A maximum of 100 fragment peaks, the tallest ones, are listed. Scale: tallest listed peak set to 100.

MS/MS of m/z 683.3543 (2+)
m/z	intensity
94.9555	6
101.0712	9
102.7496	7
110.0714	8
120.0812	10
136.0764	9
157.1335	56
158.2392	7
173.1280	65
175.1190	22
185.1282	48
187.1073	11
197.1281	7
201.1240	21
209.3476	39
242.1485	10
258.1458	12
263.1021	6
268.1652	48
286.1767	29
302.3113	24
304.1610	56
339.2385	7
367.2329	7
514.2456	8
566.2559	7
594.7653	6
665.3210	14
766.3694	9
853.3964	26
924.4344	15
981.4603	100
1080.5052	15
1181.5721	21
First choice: AITVGASTVFDER
Est. probability: 99%
PTMs: none | Elemental formula: C59H96N16O21 | Error: +0.3 ppm | Intensity explained: 77% | Bond coverage: 10 of 12 | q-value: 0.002 | Protein: Serine protease (G6F51_001792, A0A9P6YL81) | Species: Rhizopus oryzae | Precursor neutral mass: 1364.694 Da | Order not shown by the fragments: A1-I2, F10-D11
Labelled peaks: y9 = 981.4603 | int TV-CO = 173.1280 | a2 = 157.1335 | y2 = 304.1610 | b3-H2O = 268.1652 | b2 = 185.1282 | b3 = 286.1767 | y7 = 853.3964 | y1 = 175.1190 | int TV = 201.1240 | y11 = 1181.5721 | y8 = 924.4344 | y5 = 665.3210 | int TVG = 258.1458 | Imm-F = 120.0812 | y6 = 766.3694 | y4 = 566.2559 | b4-H2O = 367.2329 | int FD = 263.1021

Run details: Species in the dataset: Hordeum vulgare and Rhizopus arrhizus. Experimental condition: treatment: solid-state fermentation with Rhizopus oryzae; material: brewer's spent grain. The digest was prepared with trypsin. Run on Q Exactive HF, fragmented with HCD.